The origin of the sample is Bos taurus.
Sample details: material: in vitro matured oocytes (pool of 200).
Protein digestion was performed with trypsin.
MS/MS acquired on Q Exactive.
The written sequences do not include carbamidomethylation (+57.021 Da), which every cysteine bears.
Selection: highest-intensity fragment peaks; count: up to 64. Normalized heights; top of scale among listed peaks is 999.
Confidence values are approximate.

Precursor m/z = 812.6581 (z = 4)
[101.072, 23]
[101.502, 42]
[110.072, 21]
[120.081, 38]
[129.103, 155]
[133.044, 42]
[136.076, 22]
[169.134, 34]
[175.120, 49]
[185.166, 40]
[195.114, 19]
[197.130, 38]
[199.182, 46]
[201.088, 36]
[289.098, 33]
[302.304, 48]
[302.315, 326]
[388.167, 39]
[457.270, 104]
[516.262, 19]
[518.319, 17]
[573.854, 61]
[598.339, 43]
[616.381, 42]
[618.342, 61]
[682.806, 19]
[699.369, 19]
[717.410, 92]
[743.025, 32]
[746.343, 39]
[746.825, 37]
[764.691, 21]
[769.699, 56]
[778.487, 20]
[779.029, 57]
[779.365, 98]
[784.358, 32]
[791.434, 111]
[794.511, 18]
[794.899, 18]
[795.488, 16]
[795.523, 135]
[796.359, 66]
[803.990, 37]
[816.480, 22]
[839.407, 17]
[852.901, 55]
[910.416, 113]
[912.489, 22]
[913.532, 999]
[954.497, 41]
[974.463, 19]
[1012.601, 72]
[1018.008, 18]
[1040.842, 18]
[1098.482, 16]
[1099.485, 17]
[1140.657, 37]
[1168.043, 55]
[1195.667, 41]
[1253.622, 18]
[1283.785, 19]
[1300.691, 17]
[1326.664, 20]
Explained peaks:
y1 +R	175.120
y5	618.342
y6 +V	717.410
y7 +V	816.480
y8 +P	913.532
y8 2+	457.270
y9 +V	1012.601
y10 +Q	1140.657
y11 +C	1300.691
b6	784.358
b10	1098.482
b13 2+ +HQE	746.825
b14 2+ +V	796.359
b15 2+ +L	852.901
b16 2+ +D	910.416
b17 2+ +K	974.463
b20 2+ +CQV	1168.043
b20 3+	779.029
internal-VP-CO	169.134
internal-VP	197.130
internal-CQ	289.098
internal-CQV	388.167
internal-KCQV	516.262
immonium Q	101.072
immonium H	110.072
immonium C(cam)	133.044
b20 3+ isotope	779.365
b10 isotope	1099.485
Interpretation: KTCAWHAGADHQEVLDKCQVPVVCALVR
Match confidence: 0.99
PTMs: only the fixed ones | Calculated monoisotopic mass: 3246.5849 Da | Precursor mass error: +5.7 ppm | Matched intensity: 57% | Bond coverage: 14 of 27 | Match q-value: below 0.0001 | Taxon: Bos taurus